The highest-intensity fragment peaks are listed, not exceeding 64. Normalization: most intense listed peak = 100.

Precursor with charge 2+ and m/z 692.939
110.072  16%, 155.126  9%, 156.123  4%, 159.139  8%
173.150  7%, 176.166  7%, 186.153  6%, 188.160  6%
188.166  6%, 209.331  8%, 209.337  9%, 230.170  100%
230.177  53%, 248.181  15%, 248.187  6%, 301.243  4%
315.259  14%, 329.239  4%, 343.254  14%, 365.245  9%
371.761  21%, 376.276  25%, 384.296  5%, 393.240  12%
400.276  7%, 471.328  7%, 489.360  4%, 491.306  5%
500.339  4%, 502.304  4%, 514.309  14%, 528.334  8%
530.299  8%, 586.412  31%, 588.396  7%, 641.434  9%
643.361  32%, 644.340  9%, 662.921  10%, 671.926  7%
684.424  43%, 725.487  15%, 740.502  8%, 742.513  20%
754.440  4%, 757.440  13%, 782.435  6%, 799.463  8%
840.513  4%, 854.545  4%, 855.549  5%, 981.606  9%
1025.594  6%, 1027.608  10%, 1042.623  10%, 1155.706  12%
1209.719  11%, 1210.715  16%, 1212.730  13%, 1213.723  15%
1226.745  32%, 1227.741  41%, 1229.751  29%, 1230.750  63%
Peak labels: 376.276: y1 +K[TMT6plex]; 489.360: y2 +I; 586.412: y3 +P; 742.513: y4 +R; 371.761: y4(2+); 1042.623: y7 +GQD; 343.254: b1 +[TMT6plex]-L; 400.276: b2 +G; 528.334: b3 +Q; 643.361: b4 +D; 799.463: b5 +R; 725.487: y4-NH3; 840.513: y5-NH3; 1025.594: y7-NH3; 782.435: b5-NH3; 315.259: a1; 500.339: a3; 684.424: precursor-NH3(2+); 230.170: tag ion
Peptide matches: {"[TMT6plex]-LGQDRPIK[TMT6plex]": "secure, 99%"}
Modifications: a TMT 6/10/11-plex tag on the N-terminus and a TMT 6/10/11-plex tag on K8
Molecular formula: C56[13C]8H111N15[15N]2O16
Explained intensity: 40%
Backbone bonds with an ion: 7 of 7
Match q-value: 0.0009
From protein: F-box-like/WD repeat-containing protein TBL1XR1 (TBL1XR1, Q9BZK7)
Residues: 336-343
Protein's organism: Homo sapiens

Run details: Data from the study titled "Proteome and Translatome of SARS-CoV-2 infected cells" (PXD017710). The sample was obtained from Homo sapiens. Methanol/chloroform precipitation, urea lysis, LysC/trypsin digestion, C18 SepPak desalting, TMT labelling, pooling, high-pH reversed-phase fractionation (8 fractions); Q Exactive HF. Sample details: run type: fraction series; material: cells; fraction: 6. The protease used was trypsin. Acquisition: HCD on Q Exactive HF.